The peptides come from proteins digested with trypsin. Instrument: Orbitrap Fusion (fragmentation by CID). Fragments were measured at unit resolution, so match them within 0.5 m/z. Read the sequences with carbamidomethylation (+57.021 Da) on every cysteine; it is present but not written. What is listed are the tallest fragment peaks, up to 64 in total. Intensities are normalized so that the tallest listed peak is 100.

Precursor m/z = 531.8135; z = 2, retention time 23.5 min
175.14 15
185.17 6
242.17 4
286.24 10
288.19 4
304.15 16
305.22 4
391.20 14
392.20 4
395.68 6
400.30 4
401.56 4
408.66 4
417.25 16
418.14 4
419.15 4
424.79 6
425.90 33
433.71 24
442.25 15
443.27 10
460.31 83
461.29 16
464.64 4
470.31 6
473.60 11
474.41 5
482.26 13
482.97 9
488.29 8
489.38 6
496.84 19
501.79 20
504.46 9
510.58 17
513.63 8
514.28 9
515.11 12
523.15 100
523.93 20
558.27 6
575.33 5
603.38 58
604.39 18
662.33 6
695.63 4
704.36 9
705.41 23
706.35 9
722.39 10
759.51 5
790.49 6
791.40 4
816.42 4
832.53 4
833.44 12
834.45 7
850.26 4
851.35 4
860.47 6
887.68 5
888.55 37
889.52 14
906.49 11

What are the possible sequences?
VLKFDRER
Match confidence: very strong

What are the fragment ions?
parent-H2O(2+) (523.15), y(3) (460.31), b(5) (603.38), b(7) (888.55), y(6)(2+) (425.90), b(5) isotope (604.39), y(2) (304.15), y(3) isotope (461.29), y(3)-H2O (442.25), y(1) (175.14), b(7) isotope (889.52), y(7)(2+) (482.26), y(6)-NH3 (833.44), y(5) (722.39), y(2)-H2O (286.24), y(5)-H2O (704.36), b(4) (488.29), y(6)-NH3 isotope (834.45), a(2) (185.17), y(4)-NH3 (558.27), b(4)-H2O (470.31), b(6) (759.51), y(4) (575.33), y(6)-H2O (832.53), y(4)(2+) (288.19)

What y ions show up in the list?
y1, y2, y3, y4, y5, y6 and y7.

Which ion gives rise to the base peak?
The ion at m/z 523.15 is parent-H2O(2+), corresponding to the whole peptide after loss of water.

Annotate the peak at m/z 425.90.
It is y(6)(2+) at m/z 425.90: the last 6 residues (KFDRER), charge 2+.